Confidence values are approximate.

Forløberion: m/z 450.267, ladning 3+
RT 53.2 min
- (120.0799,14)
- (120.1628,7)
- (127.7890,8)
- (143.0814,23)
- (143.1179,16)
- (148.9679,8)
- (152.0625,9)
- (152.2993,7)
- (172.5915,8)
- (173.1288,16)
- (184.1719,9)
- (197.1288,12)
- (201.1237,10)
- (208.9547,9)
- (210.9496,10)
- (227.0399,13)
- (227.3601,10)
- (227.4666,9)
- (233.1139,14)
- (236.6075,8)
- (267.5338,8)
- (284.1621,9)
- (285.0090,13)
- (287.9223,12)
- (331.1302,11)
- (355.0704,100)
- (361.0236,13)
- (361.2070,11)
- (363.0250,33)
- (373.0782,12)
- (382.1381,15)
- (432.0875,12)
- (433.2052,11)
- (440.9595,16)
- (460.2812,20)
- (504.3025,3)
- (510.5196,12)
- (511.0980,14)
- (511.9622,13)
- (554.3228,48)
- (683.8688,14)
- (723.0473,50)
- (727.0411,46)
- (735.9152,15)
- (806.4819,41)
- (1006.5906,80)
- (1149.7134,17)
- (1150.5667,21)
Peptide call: AAVTSLFAKVKVD (99%)
Modified residues: none
Molecular formula: C62H105N15O18
Calculated mass: 1347.7762 Da
Bonds covered: 7 of 12
From protein: Hemoglobin fetal subunit beta (P02081)
Protein positions: 8-20
Organism: Bos taurus
Neutral mass: 1347.779 Da
Order taken from the database: S5-L6, F7-K9, V12-D13
Marked peaks:
1006.59 y(9)
554.32 y(10)++
806.48 y(7)
143.08 b(2)
460.28 y(4)
233.11 y(2)
120.08 immonium F
361.21 y(3)
172.59 y(3)-NH3++

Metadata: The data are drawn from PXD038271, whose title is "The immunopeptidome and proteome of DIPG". The sample was taken from Homo sapiens. Proteolytic digestion was not part of the sample preparation.